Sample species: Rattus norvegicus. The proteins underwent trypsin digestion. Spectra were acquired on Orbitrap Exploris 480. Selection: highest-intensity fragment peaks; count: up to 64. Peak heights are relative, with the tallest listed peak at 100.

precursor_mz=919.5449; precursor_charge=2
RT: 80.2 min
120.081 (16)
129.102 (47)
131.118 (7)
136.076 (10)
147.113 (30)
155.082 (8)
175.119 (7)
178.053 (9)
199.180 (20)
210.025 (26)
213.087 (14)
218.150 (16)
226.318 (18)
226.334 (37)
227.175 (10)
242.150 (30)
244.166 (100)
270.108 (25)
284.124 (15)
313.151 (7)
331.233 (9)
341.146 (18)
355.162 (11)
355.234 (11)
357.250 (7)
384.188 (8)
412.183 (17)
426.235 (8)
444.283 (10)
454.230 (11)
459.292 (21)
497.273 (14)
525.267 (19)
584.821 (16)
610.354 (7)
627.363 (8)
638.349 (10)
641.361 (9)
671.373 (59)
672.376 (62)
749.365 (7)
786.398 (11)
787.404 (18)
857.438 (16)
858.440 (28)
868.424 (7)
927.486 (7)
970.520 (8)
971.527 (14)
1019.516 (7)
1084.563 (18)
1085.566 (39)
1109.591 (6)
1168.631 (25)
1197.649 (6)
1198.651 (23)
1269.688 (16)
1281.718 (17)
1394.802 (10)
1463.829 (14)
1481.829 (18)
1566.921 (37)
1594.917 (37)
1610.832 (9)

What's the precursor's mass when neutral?
Neutral mass = 2 × (m/z − 1.00728) = 1837.075 Da.

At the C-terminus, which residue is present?
Lysine, i.e. K.

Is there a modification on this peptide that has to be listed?
No.

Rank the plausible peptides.
LQILSLRDNDLISLPK, confident

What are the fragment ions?
129.102 [y1-18], 147.113 [y1], 242.150 [b2], 244.166 [y2], 355.234 [b3], 357.250 [y3], 444.283 [y4], 584.821 [b10^2], 641.361 [b11^2], 1168.631 [b10], 1281.718 [b11], 1394.802 [b12], 1463.829 [b13-18], 1481.829 [b13], 1566.921 [a14], 1594.917 [b14]
Likely also present: LLGPDAAINLADPDGALAK, 2+, precursor 918.00. Ions: 218.150 [y2], 227.175 [b2], 331.233 [y3], 459.292 [y5], 638.349 [b7], 671.373 [y7], 786.398 [y8], 857.438 [y9], 970.520 [y10], 1084.563 [y11], 1197.649 [y12]